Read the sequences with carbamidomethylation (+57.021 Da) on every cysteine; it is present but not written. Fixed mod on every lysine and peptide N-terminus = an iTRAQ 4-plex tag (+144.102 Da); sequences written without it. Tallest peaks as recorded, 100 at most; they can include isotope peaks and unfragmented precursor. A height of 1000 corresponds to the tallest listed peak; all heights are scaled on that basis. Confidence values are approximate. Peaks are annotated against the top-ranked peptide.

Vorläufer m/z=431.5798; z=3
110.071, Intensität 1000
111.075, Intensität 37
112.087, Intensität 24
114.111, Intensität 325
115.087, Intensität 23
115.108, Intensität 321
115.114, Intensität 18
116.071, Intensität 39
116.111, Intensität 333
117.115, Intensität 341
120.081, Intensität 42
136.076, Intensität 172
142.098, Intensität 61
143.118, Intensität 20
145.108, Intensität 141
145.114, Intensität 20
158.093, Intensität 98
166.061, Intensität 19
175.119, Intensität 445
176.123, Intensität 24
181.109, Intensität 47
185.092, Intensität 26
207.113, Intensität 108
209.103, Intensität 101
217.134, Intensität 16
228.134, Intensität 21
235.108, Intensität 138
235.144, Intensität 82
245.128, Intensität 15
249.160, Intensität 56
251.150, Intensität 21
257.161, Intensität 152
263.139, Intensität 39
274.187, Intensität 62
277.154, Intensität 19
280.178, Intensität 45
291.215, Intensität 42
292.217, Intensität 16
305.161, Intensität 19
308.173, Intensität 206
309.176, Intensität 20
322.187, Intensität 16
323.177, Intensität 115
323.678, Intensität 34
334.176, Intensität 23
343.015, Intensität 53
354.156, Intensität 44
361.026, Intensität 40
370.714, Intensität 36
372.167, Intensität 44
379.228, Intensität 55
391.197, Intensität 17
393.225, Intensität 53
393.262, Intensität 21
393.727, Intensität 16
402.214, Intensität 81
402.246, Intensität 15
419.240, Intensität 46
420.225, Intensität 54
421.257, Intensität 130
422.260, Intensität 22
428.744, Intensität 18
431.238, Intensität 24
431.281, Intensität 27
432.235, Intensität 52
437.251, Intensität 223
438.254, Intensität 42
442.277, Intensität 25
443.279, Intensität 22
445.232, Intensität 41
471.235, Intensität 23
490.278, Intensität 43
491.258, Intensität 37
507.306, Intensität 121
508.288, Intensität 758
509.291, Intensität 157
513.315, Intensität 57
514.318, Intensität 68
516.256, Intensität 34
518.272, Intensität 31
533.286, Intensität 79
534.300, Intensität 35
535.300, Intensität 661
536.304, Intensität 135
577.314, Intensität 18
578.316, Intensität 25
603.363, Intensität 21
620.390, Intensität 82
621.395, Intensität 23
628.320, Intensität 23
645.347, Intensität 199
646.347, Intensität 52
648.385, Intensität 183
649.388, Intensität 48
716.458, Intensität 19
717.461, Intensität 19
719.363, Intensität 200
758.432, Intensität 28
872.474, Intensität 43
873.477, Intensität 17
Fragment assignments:
y1+ +R: 175.119
y2+ +V: 274.187
y3+ +Y: 437.251
y4+ +A: 508.288
y5+ +H: 645.347
y5++: 323.177
y6+ +L: 758.432
y7+ +N: 872.474
b1+ +Y: 308.173
b2+ +L: 421.257
b3+ +N: 535.300
b4+ +L: 648.385
b5++ +H: 393.225
b6++ +A: 428.744
y1-NH3+: 158.093
y2-NH3+: 257.161
y3-H2O+: 419.240
y3-NH3+: 420.225
y4-H2O+: 490.278
y4-NH3+: 491.258
y5-NH3+: 628.320
b3-NH3+: 518.272
a1+: 280.178
a2+: 393.262
a3+: 507.306
a4+: 620.390
int. HA-CO: 181.109
int. AY-CO: 207.113
int. HA: 209.103
int. LN: 228.134
int. AY: 235.108
int. YV-CO: 235.144
int. LH: 251.150
int. YV: 263.139
int. LHA: 322.187
int. AYV: 334.176
int. HAY: 372.167
int. HAYV: 471.235
immonium H: 110.071
immonium R-NH3: 112.087
immonium Y: 136.076
whole tag: 145.108
tag reporter: 114.111
tag reporter: 115.108
tag reporter: 115.114
tag reporter: 116.111
tag reporter: 117.115
immonium H isotope: 111.075
y1+ isotope: 176.123
b1+ isotope: 309.176
y5++ isotope: 323.678
b5++ isotope: 393.727
b2+ isotope: 422.260
y3+ isotope: 438.254
y4+ isotope: 509.291
b3+ isotope: 536.304
a4+ isotope: 621.395
y5+ isotope: 646.347
b4+ isotope: 649.388
y7+ isotope: 873.477
ID: YLNLHAYVR 99%
Mods: only the fixed ones; Molecular formula: C58[13C]3H93N16[15N]O14; Share of listed intensity explained: 84%; Backbone bonds with an ion: 8 of 8; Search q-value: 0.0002; Termini: one end was not made by the enzyme

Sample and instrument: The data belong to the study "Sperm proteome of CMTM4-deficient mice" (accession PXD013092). Source species: Mus musculus. Recorded for this sample: material: sperm; itraq mix: Cmtm4 knockout and wild type. enzyme=trypsin. The mass spectrometer was Q Exactive.